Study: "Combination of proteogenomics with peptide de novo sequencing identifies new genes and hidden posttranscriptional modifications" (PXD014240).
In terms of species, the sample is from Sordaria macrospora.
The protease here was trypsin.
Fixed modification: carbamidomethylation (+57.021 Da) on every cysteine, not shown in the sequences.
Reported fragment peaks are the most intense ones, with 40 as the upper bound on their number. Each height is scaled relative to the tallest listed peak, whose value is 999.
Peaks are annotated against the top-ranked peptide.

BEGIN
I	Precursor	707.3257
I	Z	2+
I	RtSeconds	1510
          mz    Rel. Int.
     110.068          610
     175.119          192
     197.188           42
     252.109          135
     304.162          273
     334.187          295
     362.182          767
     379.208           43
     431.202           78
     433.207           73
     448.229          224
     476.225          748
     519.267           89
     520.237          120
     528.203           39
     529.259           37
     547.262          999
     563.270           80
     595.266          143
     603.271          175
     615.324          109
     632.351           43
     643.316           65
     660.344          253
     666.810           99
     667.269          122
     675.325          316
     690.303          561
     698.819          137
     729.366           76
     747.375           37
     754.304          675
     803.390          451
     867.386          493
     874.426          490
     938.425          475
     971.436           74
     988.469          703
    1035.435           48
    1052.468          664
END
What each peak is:
| m/z | ion |
|---|---|
| 175.119 | y1+ |
| 304.162 | y2+ |
| 433.207 | y3+ |
| 520.237 | y4+ |
| 667.269 | y5+ |
| 754.304 | y6+ |
| 867.386 | y7+ |
| 938.425 | y8+ |
| 1052.468 | y9+ |
| 595.266 | y10++ |
| 362.182 | b3+ |
| 476.225 | b4+ |
| 547.262 | b5+ |
| 660.344 | b6+ |
| 747.375 | b7+ |
| 603.271 | y5-CH4SO+ |
| 690.303 | y6-CH4SO+ |
| 803.390 | y7-CH4SO+ |
| 874.426 | y8-CH4SO+ |
| 988.469 | y9-CH4SO+ |
| 1035.435 | y9-NH3+ |
| 563.270 | y10-CH4SO++ |
| 643.316 | b6-NH3+ |
| 729.366 | b7-H2O+ |
| 334.187 | a3+ |
| 448.229 | a4+ |
| 519.267 | a5+ |
| 632.351 | a6+ |
| 675.325 | prec-CH4SO++ |
| 698.819 | prec-NH3++ |
| 252.109 | int. HN |
Assignment: (-17.03)-QIHNALSM(+15.99)SEER (0.99)
Modifications: cyclisation to pyroglutamate on the N-terminus and oxidation on M8; Elemental formula: C57H92N18O22S; Calculated mass: 1412.6354 Da; Mass error: +1.0 ppm; Observed mass: 1412.637 Da